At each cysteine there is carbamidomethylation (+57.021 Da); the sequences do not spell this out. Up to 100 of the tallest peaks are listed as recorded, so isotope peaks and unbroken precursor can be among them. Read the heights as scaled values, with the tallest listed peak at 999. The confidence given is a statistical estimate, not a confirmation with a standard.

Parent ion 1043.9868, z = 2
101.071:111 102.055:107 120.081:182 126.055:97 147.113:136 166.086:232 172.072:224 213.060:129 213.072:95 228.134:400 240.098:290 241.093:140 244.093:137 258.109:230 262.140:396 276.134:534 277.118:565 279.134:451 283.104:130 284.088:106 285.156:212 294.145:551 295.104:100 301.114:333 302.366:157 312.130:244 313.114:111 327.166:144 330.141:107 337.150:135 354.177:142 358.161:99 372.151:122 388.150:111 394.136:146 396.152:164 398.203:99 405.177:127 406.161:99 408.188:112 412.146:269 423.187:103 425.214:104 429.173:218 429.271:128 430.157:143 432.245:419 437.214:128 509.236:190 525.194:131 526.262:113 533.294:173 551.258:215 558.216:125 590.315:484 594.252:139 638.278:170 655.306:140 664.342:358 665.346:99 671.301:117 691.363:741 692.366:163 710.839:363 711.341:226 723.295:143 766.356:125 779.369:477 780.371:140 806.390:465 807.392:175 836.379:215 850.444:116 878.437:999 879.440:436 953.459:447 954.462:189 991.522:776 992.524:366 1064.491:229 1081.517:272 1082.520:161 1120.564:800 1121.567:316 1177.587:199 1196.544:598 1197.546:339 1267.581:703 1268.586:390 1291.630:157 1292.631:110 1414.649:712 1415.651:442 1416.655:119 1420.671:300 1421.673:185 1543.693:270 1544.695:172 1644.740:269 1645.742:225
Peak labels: 101.071 imm(Q) | 102.055 imm(E) | 120.081 imm(F) | 147.113 y1 | 228.134 b2 | 262.140 y2 | 285.156 b3 | 330.141 int(NGSA) | 354.177 b4-H2O | 425.214 b5-H2O | 432.245 y4 | 526.262 b6-H2O | 533.294 y5 | 590.315 y6 | 655.306 b7-H2O | 691.363 y7 | 692.366 y7 iso1 | 806.390 y8 | 807.392 y8 iso1 | 953.459 y9 | 954.462 y9 iso1 | 1064.491 y10-NH3 | 1081.517 y10 | 1082.520 y10 iso1 | 1196.544 y11 | 1197.546 y11 iso1 | 1267.581 y12 | 1268.586 y12 iso1 | 1414.649 y13 | 1415.651 y13 iso1 | 1416.655 y13 iso2 | 1543.693 y14 | 1544.695 y14 iso1 | 1644.740 y15 | 1645.742 y15 iso1
Proposed peptide: LNGSATEFADQFDTGTGLDK - 99%
PTMs: none | Error: +4.8 ppm | Backbone bonds with an ion: 16 of 19 | Order taken from the database: L1-N2, S4-A5, G17-L18

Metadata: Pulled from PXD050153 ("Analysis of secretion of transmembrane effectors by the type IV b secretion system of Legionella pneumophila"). Sample source (organism): Legionella pneumophila. Digest: trypsin. The measurements used Q Exactive as the mass spectrometer and HCD for fragmentation.